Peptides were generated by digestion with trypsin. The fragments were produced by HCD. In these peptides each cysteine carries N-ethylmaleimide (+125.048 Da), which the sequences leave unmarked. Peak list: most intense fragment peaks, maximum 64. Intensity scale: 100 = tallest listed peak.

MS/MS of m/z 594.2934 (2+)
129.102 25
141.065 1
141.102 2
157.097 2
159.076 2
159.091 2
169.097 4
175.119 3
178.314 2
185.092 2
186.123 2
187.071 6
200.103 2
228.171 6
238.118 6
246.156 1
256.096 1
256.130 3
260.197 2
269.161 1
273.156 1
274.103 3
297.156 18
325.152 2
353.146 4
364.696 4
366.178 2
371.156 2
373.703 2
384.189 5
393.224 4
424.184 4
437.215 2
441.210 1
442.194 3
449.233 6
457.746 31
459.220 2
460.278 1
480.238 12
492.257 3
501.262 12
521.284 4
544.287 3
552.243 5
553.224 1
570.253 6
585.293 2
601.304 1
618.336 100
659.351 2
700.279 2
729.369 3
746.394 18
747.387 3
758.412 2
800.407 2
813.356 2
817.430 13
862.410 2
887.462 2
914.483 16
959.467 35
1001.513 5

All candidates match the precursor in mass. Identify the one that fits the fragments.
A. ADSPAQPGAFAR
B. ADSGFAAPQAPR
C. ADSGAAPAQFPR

Answer: A (ADSPAQPGAFAR). Count the b and y ions that match: 17 for A, 7 for B and 9 for C.

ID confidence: high
Marked peaks: 175.119 [y1 +R], 246.156 [y2 +A], 393.224 [y3 +F], 521.284 [y5 +GA], 618.336 [y6 +P], 746.394 [y7 +Q], 373.703 [y7(2+)], 817.430 [y8 +A], 914.483 [y9 +P], 457.746 [y9(2+)], 1001.513 [y10 +S], 501.262 [y10(2+)], 187.071 [b2 +AD], 274.103 [b3 +S], 371.156 [b4 +P], 442.194 [b5 +A], 570.253 [b6 +Q], 601.304 [y6-NH3], 729.369 [y7-NH3], 800.407 [y8-NH3], 449.233 [y9-NH3(2+)], 492.257 [y10-H2O(2+)], 256.096 [b3-H2O], 353.146 [b4-H2O], 424.184 [b5-H2O], 552.243 [b6-H2O], 553.224 [b6-NH3], 159.076 [a2], 585.293 [precursor-H2O(2+)], 141.102 [internal PA-CO], 157.097 [internal SP-CO], 169.097 [internal PA], 185.092 [internal SP], 200.103 [internal AQ], 238.118 [internal SPA-H2O], 256.130 [internal SPA], 297.156 [internal PAQ], 384.189 [internal SPAQ]